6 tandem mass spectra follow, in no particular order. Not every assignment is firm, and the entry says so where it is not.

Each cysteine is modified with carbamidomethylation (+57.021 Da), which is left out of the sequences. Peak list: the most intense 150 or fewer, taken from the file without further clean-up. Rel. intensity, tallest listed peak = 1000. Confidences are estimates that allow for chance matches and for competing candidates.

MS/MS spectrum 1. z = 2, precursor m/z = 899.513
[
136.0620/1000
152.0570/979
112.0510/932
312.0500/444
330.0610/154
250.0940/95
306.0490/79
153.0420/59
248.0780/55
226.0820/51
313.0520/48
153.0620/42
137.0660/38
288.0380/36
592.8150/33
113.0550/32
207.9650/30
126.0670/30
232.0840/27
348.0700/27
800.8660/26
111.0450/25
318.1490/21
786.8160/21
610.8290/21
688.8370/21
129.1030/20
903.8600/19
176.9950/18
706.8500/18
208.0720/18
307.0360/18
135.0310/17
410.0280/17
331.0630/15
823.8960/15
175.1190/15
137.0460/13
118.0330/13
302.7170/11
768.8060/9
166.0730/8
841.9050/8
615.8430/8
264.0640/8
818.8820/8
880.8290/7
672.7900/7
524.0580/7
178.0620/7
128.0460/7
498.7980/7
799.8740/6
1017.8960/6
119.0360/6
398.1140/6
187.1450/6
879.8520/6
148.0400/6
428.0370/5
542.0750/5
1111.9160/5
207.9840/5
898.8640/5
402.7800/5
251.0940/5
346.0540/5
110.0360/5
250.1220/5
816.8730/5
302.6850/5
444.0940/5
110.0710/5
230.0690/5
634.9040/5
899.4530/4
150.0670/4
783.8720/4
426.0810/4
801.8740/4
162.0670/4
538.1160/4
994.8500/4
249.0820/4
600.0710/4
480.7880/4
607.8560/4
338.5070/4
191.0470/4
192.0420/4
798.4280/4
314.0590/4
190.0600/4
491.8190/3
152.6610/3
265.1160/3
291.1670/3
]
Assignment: none found

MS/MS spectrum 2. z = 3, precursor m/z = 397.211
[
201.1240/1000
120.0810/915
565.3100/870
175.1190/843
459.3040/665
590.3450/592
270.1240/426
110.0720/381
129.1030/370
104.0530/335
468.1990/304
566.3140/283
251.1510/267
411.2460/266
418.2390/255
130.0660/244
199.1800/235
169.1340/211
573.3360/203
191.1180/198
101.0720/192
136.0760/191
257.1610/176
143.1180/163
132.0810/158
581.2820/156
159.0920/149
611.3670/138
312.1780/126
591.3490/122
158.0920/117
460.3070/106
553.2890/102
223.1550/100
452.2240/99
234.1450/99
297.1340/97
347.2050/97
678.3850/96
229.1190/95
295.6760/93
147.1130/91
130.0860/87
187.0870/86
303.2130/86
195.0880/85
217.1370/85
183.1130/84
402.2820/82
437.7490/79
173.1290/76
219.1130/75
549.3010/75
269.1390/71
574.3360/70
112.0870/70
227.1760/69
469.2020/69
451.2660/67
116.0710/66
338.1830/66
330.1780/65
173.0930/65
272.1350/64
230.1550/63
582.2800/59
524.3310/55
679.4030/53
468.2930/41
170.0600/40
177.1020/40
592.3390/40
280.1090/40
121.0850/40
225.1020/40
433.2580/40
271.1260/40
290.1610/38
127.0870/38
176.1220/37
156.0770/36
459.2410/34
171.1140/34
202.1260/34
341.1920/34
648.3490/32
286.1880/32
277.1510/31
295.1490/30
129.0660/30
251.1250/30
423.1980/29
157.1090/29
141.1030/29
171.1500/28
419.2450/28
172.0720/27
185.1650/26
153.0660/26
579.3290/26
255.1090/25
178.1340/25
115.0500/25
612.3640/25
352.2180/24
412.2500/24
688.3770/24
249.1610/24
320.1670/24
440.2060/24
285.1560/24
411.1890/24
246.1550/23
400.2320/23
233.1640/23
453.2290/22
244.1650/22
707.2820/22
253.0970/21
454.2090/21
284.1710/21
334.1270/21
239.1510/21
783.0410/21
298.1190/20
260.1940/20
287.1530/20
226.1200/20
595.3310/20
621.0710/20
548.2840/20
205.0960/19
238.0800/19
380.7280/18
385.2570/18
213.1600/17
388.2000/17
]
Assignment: not identified

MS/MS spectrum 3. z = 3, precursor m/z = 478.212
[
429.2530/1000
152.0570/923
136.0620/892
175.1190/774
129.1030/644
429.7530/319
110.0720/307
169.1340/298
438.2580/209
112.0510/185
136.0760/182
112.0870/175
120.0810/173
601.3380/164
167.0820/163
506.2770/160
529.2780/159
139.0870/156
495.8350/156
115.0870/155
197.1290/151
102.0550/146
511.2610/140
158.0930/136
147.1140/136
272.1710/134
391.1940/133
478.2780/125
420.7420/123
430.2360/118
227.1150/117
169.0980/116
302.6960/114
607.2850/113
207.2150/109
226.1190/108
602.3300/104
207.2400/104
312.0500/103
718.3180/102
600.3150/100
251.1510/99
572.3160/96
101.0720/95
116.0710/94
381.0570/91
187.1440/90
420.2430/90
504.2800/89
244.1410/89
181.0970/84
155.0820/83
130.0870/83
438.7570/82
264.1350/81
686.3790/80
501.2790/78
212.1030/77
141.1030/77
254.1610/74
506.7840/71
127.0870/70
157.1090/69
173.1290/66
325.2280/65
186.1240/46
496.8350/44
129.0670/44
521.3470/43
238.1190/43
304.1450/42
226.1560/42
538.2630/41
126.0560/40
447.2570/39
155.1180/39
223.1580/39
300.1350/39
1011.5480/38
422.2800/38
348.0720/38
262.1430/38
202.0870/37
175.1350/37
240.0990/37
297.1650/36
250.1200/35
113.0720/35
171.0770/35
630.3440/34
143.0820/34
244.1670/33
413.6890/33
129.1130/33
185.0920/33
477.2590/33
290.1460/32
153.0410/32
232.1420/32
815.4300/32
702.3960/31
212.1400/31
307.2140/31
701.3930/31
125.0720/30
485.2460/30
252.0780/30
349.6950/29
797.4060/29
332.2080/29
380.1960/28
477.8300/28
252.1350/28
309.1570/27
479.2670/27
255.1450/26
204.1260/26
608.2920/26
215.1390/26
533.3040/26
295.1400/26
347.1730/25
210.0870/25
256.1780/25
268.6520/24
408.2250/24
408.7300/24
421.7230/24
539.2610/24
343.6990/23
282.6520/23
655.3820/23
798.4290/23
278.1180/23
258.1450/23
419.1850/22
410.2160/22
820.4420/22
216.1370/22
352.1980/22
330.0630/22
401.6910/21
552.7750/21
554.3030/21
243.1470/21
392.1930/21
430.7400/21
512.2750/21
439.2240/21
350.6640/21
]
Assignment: SRPSTAQS[Phospho]FTDR
Probability: 98%
PTMs: phosphorylation on S8; Explained intensity: 19%; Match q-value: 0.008; Species: Neurospora crassa
Interpreted peaks: y1 175.1190, y2 290.1460, y3 391.1940, y4 538.2630, b2 244.1410, b5 529.2780, b6 600.3150, y1-H2O 157.1090, y1-NH3 158.0930, y5-H3PO4 607.2850, y5-H3PO4^2+ 304.1450, b2-NH3 227.1150, b4-H2O 410.2160, b5-H2O 511.2610, a5 501.2790, a6 572.3160, immonium Q 101.0720, immonium R-NH3 112.0870, immonium F 120.0810, immonium R 129.1130, y5-H3PO4 isotope 608.2920

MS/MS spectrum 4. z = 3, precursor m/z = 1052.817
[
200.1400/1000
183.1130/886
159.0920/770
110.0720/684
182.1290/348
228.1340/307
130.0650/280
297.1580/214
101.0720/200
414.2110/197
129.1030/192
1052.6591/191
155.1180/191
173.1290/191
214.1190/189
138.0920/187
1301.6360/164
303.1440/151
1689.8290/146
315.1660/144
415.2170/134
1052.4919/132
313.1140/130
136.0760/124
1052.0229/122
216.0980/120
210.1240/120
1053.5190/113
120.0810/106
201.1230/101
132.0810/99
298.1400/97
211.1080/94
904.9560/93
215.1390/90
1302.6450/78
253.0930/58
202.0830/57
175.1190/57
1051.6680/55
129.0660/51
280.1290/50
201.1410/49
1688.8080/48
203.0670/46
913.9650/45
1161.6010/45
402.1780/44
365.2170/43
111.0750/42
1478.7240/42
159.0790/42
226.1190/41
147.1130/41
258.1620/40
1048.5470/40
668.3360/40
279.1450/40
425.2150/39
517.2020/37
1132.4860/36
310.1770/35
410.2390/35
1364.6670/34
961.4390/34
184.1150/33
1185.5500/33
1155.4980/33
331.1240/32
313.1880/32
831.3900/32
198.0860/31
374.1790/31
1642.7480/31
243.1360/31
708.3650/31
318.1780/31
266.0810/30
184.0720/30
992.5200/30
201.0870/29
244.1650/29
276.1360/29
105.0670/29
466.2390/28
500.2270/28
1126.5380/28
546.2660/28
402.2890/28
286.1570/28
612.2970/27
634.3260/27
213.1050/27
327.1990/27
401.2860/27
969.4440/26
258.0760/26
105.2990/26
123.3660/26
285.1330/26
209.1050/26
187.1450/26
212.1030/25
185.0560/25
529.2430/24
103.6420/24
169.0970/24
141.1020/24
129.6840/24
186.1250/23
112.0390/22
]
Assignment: unassigned

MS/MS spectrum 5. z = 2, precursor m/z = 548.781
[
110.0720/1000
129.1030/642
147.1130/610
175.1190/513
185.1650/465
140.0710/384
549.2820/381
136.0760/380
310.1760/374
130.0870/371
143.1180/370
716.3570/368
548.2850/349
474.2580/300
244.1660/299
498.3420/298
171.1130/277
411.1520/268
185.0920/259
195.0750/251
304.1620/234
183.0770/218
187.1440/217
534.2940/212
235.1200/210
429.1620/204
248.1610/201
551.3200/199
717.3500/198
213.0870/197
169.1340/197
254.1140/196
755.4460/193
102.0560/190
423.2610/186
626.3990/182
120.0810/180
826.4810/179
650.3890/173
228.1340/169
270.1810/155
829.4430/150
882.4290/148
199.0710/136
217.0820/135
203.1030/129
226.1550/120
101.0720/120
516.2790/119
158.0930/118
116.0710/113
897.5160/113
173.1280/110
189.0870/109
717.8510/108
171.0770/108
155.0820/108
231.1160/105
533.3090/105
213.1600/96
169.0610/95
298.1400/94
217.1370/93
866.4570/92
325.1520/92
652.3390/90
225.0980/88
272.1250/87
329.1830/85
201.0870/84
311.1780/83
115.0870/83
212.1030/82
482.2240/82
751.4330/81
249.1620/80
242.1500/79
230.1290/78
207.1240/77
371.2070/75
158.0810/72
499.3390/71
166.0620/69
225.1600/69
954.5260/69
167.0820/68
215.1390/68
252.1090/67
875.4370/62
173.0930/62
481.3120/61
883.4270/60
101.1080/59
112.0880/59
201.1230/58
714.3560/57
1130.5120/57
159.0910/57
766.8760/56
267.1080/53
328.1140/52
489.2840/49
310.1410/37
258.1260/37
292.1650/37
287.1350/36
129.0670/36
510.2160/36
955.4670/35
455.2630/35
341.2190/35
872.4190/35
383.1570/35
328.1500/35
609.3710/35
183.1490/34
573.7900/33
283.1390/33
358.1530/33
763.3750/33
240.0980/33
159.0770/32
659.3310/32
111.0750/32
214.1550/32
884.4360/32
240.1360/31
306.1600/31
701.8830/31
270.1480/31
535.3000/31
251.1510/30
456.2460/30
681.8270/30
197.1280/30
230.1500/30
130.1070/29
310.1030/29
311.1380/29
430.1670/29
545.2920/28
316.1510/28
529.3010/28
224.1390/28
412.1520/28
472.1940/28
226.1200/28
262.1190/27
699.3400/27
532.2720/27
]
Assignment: ETDTVQLYK
Probability: 99%
PTMs: none; Explained intensity: 25%; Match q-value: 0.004; Species: Neurospora crassa
Interpreted peaks: y1 147.1130, y2 310.1760, y3 423.2610, y4 551.3200, y5 650.3890, y6 751.4330, y7 866.4570, y1-H2O 129.1030, y1-NH3 130.0870, y2-H2O 292.1650, y4-H2O 533.3090, y4-NH3 534.2940, b2-H2O 213.0870, b3-H2O 328.1140, b4-H2O 429.1620, a1 102.0560, a2 203.1030, DTV-H2O internal 298.1400, DTV internal 316.1510, TVQ internal 329.1830, VQL internal 341.2190, immonium Q 101.0720, immonium K 101.1080, immonium Y 136.0760, y1-H2O isotope 130.1070, y2 isotope 311.1780, b4-H2O isotope 430.1670, y4-NH3 isotope 535.3000

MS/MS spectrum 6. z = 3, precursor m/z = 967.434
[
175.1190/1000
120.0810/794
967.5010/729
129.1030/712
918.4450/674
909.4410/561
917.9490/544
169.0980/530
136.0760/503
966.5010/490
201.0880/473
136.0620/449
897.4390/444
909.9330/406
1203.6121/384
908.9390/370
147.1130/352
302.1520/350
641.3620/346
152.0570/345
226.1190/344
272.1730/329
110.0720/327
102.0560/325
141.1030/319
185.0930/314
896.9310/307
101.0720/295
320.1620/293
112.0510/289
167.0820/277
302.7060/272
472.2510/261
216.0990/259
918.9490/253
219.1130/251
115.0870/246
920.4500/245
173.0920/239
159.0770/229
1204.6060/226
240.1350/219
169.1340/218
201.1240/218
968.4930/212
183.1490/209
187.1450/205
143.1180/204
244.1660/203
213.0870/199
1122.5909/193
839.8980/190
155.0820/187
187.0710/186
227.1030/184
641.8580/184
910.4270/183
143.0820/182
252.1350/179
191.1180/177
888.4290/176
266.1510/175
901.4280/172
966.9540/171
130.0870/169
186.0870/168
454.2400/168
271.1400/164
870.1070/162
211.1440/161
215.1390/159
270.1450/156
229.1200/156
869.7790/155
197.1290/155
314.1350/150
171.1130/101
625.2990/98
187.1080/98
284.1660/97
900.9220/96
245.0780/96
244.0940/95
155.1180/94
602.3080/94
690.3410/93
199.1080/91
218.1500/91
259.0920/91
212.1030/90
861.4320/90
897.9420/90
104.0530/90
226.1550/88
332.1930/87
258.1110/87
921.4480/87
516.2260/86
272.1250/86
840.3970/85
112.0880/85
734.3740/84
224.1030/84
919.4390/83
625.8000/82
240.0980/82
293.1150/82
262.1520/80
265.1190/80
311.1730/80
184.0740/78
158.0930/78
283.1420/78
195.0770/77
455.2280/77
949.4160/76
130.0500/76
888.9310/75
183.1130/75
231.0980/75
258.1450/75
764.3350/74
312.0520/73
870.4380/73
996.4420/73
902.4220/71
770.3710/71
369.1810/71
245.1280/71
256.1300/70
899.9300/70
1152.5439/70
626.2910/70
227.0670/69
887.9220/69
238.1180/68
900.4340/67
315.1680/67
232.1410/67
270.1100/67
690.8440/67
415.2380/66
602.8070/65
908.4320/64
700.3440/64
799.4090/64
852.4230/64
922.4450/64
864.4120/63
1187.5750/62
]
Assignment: no reliable match

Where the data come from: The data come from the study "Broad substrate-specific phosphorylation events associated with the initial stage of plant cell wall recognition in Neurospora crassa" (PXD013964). Organism(s): Neurospora crassa. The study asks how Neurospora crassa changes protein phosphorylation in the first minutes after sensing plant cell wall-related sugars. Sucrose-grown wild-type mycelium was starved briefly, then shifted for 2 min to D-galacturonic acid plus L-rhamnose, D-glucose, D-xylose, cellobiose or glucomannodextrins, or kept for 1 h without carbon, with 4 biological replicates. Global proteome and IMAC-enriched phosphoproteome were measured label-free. Digestion was done with trypsin. Mass spectrometer: Q Exactive.